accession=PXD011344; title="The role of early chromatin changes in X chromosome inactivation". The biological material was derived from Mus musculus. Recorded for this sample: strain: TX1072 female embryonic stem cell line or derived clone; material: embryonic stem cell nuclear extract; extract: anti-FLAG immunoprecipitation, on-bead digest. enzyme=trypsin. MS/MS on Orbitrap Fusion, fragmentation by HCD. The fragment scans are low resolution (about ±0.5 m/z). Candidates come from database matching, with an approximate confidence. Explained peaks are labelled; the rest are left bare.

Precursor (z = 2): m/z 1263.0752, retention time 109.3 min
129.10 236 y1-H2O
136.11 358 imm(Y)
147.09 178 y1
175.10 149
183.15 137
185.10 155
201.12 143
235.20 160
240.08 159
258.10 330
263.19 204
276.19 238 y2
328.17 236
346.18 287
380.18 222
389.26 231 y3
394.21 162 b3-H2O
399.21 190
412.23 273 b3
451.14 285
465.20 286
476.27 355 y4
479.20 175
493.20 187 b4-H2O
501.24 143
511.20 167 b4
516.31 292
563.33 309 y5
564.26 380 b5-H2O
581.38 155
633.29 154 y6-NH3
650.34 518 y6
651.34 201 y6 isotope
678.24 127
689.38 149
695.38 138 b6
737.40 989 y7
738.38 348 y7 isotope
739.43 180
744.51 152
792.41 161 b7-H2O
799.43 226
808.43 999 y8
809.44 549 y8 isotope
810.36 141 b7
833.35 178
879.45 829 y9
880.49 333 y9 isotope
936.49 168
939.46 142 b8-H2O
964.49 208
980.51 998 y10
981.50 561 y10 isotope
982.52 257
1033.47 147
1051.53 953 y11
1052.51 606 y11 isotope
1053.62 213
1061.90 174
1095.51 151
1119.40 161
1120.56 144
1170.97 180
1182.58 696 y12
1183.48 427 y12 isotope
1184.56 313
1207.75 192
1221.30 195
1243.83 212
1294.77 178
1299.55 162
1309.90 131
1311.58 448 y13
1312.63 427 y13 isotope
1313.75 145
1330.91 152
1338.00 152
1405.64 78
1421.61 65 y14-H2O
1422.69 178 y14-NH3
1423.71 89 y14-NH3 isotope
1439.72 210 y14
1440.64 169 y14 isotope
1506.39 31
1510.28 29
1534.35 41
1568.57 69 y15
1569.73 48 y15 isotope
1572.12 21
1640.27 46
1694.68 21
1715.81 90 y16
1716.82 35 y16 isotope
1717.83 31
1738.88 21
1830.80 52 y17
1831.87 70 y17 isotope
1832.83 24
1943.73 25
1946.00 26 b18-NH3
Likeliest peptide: LC[Dioxidation]YVALDFEQEMATAASSSSLEK
Est. probability: 0.85
Mods: dioxidation on C2; Chemical formula: C107H169N25O41S2; Precursor error: +0.4 ppm; Share of listed intensity explained: 63%; Neutral mass: 2524.136 Da